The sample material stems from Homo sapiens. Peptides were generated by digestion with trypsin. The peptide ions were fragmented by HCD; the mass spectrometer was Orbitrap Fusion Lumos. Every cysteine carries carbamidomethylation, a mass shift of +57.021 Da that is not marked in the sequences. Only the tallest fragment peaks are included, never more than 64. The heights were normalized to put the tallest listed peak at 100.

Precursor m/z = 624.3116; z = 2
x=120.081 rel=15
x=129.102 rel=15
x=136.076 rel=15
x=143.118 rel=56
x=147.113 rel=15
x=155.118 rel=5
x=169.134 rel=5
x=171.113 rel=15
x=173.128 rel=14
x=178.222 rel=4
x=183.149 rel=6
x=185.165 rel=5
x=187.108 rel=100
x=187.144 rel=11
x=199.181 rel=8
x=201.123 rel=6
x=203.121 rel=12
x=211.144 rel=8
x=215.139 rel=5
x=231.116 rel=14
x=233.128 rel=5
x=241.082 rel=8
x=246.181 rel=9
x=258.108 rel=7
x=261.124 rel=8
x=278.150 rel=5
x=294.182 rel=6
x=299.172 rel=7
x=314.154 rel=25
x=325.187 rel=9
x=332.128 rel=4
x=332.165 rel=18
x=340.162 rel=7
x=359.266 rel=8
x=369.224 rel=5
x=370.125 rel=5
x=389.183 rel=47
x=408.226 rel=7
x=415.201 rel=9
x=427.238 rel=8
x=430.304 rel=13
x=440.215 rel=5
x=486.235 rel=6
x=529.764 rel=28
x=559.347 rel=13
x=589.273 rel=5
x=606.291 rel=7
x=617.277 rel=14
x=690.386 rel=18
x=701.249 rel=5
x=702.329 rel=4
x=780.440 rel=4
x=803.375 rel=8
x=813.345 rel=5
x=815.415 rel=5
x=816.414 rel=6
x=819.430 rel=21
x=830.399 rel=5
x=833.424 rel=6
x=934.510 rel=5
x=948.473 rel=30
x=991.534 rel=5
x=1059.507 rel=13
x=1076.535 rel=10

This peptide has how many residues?
The peptide has 11 residues.

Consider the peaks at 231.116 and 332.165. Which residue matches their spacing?
The gap amounts to 101.049; the matching residue is threonine (T) at residue mass 101.048.

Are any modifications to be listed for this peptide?
No.

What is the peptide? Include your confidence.
VMTIPYQPMPA (confidence 0.99)

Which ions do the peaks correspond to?
187.11 = y2, 415.20 = y4, 803.38 = y7, 231.12 = b2, 332.17 = b3, 833.42 = b7, 314.15 = b3-H2O, 427.24 = b4-H2O, 815.42 = b7-H2O, 203.12 = a2, 389.18 = int(PYQ), 486.24 = int(PYQP), 617.28 = int(PYQPM), 136.08 = imm. Y

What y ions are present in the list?
y2, y4 and y7.

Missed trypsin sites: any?
No missed sites.

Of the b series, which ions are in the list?
b2, b3 and b7.